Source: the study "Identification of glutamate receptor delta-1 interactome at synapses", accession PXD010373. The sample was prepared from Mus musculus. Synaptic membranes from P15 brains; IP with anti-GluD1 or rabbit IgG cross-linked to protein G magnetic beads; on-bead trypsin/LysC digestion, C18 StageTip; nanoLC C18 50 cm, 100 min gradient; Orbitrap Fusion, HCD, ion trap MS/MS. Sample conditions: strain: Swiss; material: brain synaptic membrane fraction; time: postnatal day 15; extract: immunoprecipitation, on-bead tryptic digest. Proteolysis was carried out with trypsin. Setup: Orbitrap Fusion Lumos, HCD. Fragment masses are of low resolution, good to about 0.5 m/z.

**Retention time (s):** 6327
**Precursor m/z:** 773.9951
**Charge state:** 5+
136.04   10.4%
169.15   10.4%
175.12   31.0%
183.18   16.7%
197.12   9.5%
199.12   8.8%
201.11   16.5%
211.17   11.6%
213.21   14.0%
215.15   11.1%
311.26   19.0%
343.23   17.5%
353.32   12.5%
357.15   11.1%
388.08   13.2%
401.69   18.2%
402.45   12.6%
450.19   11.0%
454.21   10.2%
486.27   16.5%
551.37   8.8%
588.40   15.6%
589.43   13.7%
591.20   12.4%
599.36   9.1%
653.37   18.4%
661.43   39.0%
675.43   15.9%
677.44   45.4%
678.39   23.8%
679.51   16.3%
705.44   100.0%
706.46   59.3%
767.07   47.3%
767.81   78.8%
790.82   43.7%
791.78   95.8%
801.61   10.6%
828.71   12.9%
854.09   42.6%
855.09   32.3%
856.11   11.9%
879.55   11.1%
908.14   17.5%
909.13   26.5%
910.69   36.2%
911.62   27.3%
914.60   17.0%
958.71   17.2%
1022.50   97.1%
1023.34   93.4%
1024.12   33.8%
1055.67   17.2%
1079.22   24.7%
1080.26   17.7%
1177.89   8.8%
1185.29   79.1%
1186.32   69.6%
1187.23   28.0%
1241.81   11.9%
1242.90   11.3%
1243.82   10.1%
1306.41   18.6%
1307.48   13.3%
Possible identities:
1. GPRPPTVPPPMQELPDLSHLTEEERNIIMAVMDR, 90%
Calculated monoisotopic mass: 3864.9325 Da | Intensity explained: 37% | Bonds covered: 13 of 33 | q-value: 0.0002 | Precursor neutral mass: 3864.939 Da
Fragment assignments: 175.12 (y1); 211.17 (y3++); 311.26 (b3); 353.32 (b7++); 401.69 (b8++); 450.19 (b9++); 588.40 (b6-H2O); 591.20 (y5); 705.44 (b7); 706.46 (b7 13C); 790.82 (y20+++); 854.09 (y14++); 910.69 (y15++); 1022.50 (y17++ or y26+++); 1079.22 (y18++); 1185.29 (y20++); 1241.81 (y21++); 1306.41 (y22++)